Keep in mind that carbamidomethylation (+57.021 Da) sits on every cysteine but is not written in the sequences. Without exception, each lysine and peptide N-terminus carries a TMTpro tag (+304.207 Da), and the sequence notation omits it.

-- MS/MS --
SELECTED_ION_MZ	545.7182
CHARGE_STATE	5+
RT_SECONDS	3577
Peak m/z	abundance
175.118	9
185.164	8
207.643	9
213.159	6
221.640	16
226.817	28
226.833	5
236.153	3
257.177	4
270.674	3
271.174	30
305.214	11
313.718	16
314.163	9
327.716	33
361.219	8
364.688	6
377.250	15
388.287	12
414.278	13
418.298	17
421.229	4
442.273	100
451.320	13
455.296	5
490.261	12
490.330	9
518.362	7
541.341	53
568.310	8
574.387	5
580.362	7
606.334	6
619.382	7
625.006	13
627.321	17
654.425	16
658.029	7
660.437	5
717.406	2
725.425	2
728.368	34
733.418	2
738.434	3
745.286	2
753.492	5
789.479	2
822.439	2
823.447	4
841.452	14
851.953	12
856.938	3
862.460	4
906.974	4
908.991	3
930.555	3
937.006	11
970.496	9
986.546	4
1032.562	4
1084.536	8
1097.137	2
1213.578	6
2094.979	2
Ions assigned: 175.12 = y(1) +R; 361.22 = y(3) +SV; 490.26 = y(4) +E; 627.32 = y(5) +H; 314.16 = y(5)(2+); 728.37 = y(6) +T; 364.69 = y(6)(2+); 841.45 = y(7) +I; 421.23 = y(7)(2+); 970.50 = y(8) +E; 1084.54 = y(9) +N; 1213.58 = y(10) +E; 823.45 = y(11)(2+) +K; 851.95 = y(12)(2+) +G; 568.31 = y(12)(3+); 937.01 = y(14)(2+) +GL; 625.01 = y(14)(3+); 986.55 = y(15)(2+) +V; 658.03 = y(15)(3+); 442.27 = b(1) +H; 221.64 = b(1)(2+); 541.34 = b(2) +V; 271.17 = b(2)(2+); 654.43 = b(3) +I; 327.72 = b(3)(2+); 753.49 = b(4) +V; 377.25 = b(4)(2+); 455.30 = b(6)(2+) +VG; 414.28 = a(1); 185.16 = int VI-CO; 213.16 = int VI; 490.33 = int GK; 660.44 = int GLGK; 733.42 = int GKEN; 305.21 = whole tag
Putative peptide: HVIVVGLGKENEITHESVR 99%
Molecular formula: C108[13C]14H204N30[15N]4O35; Calculated monoisotopic mass: 2723.5579 Da; Precursor error: -1.2 ppm; Matched intensity: 74%; Source protein: Probable cytosol aminopeptidase (pepA, Q6MH10); Location: 72-90; Taxon: Bdellovibrio bacteriovorus; Precursor neutral mass: 2723.555 Da; Order not shown by the fragments: S17-V18

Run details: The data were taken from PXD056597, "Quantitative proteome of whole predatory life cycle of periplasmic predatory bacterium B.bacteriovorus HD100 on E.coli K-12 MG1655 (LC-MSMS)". This sample is of Bdellovibrio bacteriovorus HD100 origin. Recorded for this sample: strain: HD100 and K-12 MG1655; material: cell pellet; genotype: wild type; medium: Ca/HEPES buffer. The proteins underwent trypsin digestion. The instrument used was Orbitrap Fusion Lumos.